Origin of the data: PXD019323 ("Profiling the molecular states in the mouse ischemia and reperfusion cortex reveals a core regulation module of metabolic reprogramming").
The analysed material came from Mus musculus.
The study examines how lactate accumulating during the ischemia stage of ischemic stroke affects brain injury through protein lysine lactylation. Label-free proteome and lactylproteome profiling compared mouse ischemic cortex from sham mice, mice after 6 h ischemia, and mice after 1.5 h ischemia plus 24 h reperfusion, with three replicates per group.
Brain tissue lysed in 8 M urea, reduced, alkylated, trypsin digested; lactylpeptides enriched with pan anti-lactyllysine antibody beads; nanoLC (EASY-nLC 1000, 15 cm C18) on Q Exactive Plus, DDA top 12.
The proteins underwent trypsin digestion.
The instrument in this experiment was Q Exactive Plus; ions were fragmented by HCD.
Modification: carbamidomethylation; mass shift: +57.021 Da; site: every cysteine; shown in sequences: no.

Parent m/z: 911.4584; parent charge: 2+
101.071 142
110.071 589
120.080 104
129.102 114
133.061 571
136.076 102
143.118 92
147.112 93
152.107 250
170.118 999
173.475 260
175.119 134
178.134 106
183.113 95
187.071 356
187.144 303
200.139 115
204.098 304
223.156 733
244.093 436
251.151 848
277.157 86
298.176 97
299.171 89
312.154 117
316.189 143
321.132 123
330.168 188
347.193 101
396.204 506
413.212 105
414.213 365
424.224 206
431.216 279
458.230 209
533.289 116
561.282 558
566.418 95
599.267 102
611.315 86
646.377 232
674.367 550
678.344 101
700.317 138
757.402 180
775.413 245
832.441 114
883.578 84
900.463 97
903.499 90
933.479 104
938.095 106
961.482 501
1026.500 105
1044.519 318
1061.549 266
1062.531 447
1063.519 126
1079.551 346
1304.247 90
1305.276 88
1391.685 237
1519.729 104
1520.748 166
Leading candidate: HIYFITGETK[hydroxyisobutyryl]DQVAN - fairly high
Modified residues: hydroxyisobutyrylation on K10 | Molecular formula: C82H124N20O27 | Monoisotopic mass: 1820.8945 Da | Precursor mass error: +4.3 ppm | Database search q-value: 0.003 | Source protein: Heat shock protein HSP 90-alpha (Hsp90aa1, P07901) | Location: 491-505 | Species: Mus musculus | Precursor neutral mass: 1820.902 Da | Termini: one end was not made by the enzyme | Order not fixed by the main ion series: H1-I2, K10-D11
Fragment assignments:
- b2, 251.151
- a2, 223.156
- H immonium, 110.071
- y1, 133.061
- b4, 561.282
- b5, 674.367
- b3-H2O, 396.204
- b8, 961.482
- b9, 1062.531
- int(DQ), 244.093
- b3, 414.213
- y2-NH3, 187.071
- b9-H2O, 1044.519
- y2, 204.098
- y7 2+, 431.216
- b6, 775.413
- b11, 1391.685
- int(IYF), 424.224
- int(K[hydroxyisobutyryl]D), 330.168
- b6-H2O, 757.402
- int(TK[hydroxyisobutyryl]), 316.189
- Q immonium, 101.071
- a4, 533.289
- b7, 832.441
- y4-H2O, 413.212
- b12, 1519.729
- F immonium, 120.080
- a8, 933.479
- Y immonium, 136.076
- int(TK[hydroxyisobutyryl]-H2O), 298.176
- int(QVA), 299.171
- int(IY), 277.157